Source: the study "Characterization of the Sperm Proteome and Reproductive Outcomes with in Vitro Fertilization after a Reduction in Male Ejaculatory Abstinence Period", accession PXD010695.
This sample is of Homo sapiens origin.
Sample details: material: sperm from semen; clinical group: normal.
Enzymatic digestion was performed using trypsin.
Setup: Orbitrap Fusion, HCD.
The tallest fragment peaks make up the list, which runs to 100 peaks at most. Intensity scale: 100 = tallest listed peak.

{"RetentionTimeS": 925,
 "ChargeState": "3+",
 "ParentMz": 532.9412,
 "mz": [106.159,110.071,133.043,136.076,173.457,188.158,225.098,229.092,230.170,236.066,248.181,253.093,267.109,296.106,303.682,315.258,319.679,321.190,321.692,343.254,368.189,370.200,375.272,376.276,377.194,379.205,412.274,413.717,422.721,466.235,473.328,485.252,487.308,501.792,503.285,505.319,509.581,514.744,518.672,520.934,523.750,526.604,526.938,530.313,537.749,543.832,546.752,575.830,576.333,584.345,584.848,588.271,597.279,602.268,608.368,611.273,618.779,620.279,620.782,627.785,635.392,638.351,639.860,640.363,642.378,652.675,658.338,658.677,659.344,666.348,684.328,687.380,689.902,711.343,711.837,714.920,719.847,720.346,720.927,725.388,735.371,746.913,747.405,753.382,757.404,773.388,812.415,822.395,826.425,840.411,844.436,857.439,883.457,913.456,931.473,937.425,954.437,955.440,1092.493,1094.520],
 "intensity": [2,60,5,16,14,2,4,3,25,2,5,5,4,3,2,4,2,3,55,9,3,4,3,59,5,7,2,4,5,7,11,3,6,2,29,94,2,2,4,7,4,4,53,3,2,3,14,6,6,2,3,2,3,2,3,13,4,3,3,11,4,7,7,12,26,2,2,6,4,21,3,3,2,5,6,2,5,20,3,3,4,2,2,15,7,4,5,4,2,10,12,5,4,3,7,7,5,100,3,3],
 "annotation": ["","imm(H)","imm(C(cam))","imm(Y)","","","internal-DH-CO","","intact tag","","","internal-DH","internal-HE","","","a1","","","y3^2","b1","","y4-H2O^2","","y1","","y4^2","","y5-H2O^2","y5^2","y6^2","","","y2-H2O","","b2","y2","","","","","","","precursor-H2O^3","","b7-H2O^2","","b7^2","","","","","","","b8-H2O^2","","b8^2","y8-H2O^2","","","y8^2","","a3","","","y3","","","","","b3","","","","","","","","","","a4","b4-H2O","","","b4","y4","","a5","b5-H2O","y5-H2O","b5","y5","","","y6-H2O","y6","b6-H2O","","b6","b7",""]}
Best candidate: [+229.1629]-LC[+57.0215]YSSDHEK[+229.1629]
Confidence: secure
Theoretical neutral mass: 1595.8019 Da
Mass error: -0.1 ppm
Share of listed intensity explained: 76%
Backbone bonds with an ion: 8 of 8
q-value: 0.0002
Source protein: Glutathione S-transferase Mu 3 (GSTM3, P21266)
Organism: Homo sapiens
Precursor neutral mass: 1595.802 Da
Residues the ladder does not order: none